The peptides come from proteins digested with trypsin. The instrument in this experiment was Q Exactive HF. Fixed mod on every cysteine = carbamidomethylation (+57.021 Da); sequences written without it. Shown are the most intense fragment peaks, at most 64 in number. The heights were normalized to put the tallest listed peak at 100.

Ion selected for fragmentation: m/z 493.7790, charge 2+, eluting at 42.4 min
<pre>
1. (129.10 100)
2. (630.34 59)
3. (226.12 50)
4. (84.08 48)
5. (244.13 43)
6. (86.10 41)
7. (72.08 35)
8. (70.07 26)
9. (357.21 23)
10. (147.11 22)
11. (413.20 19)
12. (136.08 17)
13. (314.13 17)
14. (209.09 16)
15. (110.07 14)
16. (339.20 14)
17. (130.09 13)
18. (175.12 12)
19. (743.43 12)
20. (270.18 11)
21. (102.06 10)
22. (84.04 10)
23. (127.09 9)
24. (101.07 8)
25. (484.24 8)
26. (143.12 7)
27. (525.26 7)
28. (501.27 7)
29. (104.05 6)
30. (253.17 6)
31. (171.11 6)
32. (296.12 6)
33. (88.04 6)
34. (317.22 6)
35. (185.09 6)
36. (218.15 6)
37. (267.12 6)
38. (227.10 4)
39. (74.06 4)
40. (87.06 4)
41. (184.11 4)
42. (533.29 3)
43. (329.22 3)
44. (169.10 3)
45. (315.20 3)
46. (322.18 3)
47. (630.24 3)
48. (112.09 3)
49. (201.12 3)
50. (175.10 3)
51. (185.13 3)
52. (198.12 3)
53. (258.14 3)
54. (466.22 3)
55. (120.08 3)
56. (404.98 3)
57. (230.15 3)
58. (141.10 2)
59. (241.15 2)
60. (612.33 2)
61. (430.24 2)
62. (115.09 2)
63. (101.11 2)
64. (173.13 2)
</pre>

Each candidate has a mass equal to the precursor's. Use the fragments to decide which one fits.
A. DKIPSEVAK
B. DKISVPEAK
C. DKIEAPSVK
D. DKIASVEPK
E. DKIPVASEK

A (DKIPSEVAK).

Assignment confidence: 99%
Identified fragments: 129.10 is y1-H2O; 630.34 is y6; 226.12 is b2-H2O; 84.08 is Imm-K-NH3; 244.13 is b2; 86.10 is Imm-L/I; 72.08 is Imm-V; 70.07 is Imm-P; 357.21 is b3; 147.11 is y1; 413.20 is int PSEV; 314.13 is int PSE; 339.20 is b3-H2O; 130.09 is y1-NH3; 743.43 is y7; 102.06 is Imm-E; 84.04 is Imm-E-H2O; 484.24 is int PSEVA; 143.12 is int VA-CO; 171.11 is int VA; 296.12 is int PSE-H2O; 88.04 is a1; 317.22 is y3; 185.09 is int PS; 218.15 is y2; 227.10 is b2-NH3; 533.29 is y5; 329.22 is a3; 201.12 is y2-NH3; 258.14 is y5-H2O 2+; 612.33 is y6-H2O; 101.11 is Imm-K